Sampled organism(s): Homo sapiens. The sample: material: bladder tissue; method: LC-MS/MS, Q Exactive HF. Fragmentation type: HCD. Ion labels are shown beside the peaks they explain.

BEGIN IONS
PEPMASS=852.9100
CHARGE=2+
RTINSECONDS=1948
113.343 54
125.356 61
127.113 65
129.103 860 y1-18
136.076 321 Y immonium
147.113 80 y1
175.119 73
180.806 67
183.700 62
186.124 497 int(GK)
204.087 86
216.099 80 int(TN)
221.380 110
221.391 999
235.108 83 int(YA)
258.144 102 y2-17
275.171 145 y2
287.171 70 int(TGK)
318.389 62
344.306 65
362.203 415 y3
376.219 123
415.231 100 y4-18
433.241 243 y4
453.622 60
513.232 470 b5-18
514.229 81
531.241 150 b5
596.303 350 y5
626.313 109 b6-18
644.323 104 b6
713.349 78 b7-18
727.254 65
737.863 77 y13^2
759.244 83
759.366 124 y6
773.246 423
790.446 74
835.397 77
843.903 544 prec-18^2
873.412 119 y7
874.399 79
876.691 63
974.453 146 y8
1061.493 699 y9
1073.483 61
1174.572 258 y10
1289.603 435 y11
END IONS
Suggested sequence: Q(deam)TGKDISTNYYASQK
Probability: 0.99
Mods: deamidation on Q1; Elemental formula: C73H113N19O28; Calculated monoisotopic mass: 1703.8002 Da; Precursor error: +3.0 ppm; Bonds covered: 12 of 14; Source protein: Endoplasmin (HSP90B1, P14625); Residues: 668-682; Species: Homo sapiens